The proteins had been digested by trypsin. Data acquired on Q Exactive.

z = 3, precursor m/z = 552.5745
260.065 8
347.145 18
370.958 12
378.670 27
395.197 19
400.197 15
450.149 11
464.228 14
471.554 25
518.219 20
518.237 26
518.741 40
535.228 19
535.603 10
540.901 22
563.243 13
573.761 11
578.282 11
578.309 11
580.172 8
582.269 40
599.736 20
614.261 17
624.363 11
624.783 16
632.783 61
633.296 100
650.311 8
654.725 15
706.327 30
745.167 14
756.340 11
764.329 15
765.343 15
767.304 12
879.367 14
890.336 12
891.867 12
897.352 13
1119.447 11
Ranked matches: {"EDFTQRDDANWMK": "almost certain, 99%"}
PTMs: none
Molecular formula: C70H102N20O25S
Theoretical neutral mass: 1654.7046 Da
Precursor error: -1.7 ppm
Neutral mass: 1654.702 Da
Assignments: 400.197: int(QRD), 464.228: y_3, 518.237: y_8++, 573.761: y_9-NH3++, 578.282: y_4, 582.269: y_9++, 632.783: y_10++, 706.327: y_11++, 764.329: y_6, 879.367: y_7